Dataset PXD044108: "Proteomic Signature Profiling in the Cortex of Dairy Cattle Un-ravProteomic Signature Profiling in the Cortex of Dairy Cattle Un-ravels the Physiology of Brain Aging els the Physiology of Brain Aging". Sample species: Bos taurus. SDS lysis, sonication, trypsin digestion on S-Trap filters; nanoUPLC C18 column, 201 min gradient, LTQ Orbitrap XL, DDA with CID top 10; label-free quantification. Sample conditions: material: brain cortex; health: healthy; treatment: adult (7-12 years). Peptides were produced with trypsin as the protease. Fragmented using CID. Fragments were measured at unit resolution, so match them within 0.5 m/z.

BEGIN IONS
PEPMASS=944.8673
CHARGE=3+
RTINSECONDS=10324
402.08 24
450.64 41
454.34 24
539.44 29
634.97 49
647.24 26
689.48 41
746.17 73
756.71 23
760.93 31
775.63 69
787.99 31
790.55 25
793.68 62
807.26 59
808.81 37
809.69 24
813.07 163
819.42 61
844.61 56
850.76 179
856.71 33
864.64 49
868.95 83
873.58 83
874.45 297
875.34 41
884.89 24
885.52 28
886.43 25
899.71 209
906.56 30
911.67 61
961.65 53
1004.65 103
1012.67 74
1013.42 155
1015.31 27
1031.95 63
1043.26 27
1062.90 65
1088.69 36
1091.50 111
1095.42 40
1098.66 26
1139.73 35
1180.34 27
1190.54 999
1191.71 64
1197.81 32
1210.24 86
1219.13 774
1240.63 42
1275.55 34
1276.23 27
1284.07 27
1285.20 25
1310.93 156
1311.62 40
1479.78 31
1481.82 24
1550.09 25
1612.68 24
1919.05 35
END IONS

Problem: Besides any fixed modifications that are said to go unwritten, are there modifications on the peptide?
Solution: No, nothing to report.

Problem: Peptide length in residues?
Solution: Its length is 27 residues.

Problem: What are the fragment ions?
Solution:
454.34	b5
647.24	y6-H2O
775.63	y14^2
790.55	b9-H2O
813.07	y23^3
850.76	y24^3
874.45	y25^3
899.71	y8
1012.67	y9
1013.42	y18^2
1062.90	y19^2
1091.50	y20^2
1190.54	y22^2
1219.13	y23^2
1240.63	y11
1275.55	y24^2
1310.93	y25^2
1479.78	b15

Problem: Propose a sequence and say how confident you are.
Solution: VIALGPTGVQFLSPVIVEIPHFASQGR, 0.99

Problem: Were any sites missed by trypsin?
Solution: No.

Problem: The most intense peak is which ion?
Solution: Ion: y22^2. m/z: 1190.54. Corresponds to the last 22 residues (PTGVQFLSPVIVEIPHFASQGR), charge 2+.

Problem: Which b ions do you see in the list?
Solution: b5 and b15.

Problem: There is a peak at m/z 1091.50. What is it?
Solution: The annotation at m/z 1091.50 is y20^2, which stands for the last 20 residues (GVQFLSPVIVEIPHFASQGR), charge 2+.